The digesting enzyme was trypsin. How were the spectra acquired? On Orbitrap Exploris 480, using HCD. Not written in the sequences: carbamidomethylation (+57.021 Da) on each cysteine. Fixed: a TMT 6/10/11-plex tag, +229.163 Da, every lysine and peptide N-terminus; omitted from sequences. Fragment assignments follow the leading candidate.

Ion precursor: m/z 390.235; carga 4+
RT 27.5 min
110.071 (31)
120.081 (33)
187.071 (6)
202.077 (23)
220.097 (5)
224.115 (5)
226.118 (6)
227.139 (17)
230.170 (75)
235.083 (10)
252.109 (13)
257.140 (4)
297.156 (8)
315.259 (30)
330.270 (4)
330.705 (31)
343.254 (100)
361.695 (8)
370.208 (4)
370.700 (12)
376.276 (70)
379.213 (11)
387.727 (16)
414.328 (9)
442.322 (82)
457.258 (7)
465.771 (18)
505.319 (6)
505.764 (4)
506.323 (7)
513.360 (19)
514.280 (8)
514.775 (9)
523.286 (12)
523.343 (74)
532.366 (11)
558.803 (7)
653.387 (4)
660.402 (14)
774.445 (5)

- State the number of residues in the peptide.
  Its length is 10 residues.

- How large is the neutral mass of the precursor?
  From (m/z − 1.00728) × 4 we get 1556.911 Da.

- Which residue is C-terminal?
  Lysine, i.e. K.

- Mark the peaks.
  {"y1": 376.276, "y2": 523.343, "y3": 660.402, "y3++": 330.705, "y4": 774.445, "y4++": 387.727, "y6++": 465.771, "y7++": 523.286, "y8++": 558.803, "b1": 343.254, "b2": 442.322, "b3": 513.360, "y4-NH3++": 379.213, "y6-NH3++": 457.258, "y7-H2O++": 514.280, "y7-NH3++": 514.775, "a1": 315.259, "a2": 414.328, "int AD": 187.071, "int NH-CO": 224.115, "int NH": 252.109, "imm H": 110.071, "imm F": 120.081, "intact tag": 230.170}

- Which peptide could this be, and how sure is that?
    IVADGVNHFK - 0.99